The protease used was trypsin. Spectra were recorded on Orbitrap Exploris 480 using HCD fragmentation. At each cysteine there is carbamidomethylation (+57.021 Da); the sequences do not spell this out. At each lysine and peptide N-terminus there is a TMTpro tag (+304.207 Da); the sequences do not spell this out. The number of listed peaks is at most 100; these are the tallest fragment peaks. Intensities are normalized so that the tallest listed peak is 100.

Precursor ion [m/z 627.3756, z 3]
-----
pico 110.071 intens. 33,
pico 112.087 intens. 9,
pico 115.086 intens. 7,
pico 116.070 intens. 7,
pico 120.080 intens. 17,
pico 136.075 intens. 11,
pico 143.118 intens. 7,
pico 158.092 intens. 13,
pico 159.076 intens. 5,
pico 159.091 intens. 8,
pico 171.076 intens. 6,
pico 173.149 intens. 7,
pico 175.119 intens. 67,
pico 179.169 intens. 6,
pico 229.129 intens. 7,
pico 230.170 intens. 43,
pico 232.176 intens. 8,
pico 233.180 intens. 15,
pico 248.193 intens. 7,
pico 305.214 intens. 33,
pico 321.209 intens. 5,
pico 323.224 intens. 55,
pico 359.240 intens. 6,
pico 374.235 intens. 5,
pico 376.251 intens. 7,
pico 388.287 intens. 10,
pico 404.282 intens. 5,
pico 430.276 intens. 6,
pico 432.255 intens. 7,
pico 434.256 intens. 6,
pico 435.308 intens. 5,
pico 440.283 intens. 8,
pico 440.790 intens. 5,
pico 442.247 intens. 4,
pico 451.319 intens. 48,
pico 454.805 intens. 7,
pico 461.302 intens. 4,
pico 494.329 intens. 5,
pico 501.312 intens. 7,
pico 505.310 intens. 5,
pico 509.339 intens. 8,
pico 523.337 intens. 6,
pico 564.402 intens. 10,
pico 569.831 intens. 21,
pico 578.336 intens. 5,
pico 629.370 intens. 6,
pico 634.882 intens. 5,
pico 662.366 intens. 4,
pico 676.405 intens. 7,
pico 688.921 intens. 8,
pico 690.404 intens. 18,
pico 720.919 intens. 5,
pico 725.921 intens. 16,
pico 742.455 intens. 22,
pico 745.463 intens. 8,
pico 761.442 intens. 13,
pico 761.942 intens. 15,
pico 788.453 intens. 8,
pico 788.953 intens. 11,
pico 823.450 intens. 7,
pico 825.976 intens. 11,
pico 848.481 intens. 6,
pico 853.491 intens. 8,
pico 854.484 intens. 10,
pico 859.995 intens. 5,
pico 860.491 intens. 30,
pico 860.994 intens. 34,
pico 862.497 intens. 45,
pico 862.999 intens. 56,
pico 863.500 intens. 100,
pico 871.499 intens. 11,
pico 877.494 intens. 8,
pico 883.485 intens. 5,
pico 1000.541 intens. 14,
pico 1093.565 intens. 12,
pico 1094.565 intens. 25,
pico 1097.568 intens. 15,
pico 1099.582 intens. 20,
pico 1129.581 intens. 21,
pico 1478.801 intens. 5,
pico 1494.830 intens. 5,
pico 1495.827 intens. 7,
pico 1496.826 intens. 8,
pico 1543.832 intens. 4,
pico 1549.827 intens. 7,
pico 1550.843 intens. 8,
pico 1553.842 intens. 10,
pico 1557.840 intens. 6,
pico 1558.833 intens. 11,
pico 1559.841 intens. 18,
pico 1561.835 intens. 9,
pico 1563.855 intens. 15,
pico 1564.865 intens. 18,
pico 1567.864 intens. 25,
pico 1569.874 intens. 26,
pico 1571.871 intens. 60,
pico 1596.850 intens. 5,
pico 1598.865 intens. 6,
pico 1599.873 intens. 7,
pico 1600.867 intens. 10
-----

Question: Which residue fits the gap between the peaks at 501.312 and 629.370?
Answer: Gap 128.058: glutamine (Q), residue mass 128.059.

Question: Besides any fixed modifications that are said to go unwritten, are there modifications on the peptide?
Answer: Yes. On the peptide: methylation on E2.

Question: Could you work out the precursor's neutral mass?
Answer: It is 1879.105 Da, since (m/z − 1.00728) × 3 gives that value.

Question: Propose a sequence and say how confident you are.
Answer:
1. KE(me)EELQAALAR (prob. 0.90)

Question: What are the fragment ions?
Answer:
  112.087 Imm-R-NH3
  158.092 y1-NH3
  175.119 y1
  229.129 y2-NH3
  305.214 tag ion
  359.240 y3
  430.276 y4
  440.790 b2^2
  501.312 y5
  505.310 b3^2
  569.831 b4^2
  629.370 y6
  690.404 b6^2
  725.921 b7^2
  742.455 y7
  761.442 b8^2
  761.942 b8^2 13C
  871.499 y8
  1000.541 y9

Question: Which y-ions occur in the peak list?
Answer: y1, y3, y4, y5, y6, y7, y8 and y9.

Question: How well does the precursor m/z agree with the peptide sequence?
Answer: +1.4 ppm, based on a calculated m/z of 627.3747.

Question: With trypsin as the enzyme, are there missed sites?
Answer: 1, C-terminal to K1.

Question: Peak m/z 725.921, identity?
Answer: mz=725.921; ion=b7^2; description=the first 7 residues (KEEELQA), charge 2+